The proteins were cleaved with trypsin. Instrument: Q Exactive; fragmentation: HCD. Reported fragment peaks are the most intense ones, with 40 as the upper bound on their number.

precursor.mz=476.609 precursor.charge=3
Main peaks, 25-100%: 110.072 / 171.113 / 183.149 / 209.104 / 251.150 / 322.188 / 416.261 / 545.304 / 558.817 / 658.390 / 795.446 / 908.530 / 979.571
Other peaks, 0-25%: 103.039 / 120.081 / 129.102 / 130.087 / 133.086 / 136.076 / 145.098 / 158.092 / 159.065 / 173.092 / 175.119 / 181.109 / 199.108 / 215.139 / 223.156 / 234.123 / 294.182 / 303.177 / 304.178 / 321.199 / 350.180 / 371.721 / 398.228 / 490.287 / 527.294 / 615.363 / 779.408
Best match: TPLHALHIELGAR [0.99]
Formula: C64H106N20O17
Calculated monoisotopic mass: 1426.8045 Da
Explained intensity: 74%
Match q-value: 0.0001
Observed mass: 1426.805 Da
Ion assignments: y1 +R (175.119), y3 +GA (303.177), y4 +L (416.261), y5 +E (545.304), y6 +I (658.390), y7 +H (795.446), y7 2+ (398.228), y8 +L (908.530), y9 +A (979.571), y9 2+ (490.287), y10 2+ +H (558.817), y11 2+ +L (615.363), b2 +TP (199.108), y1-NH3 (158.092), y5-H2O (527.294), b3-H2O (294.182), a2 (171.113), int(HA-CO) (181.109), int(HA) (209.104), int(LH-CO) (223.156), int(LH) (251.150), int(LHA) (322.188), imm H (110.072)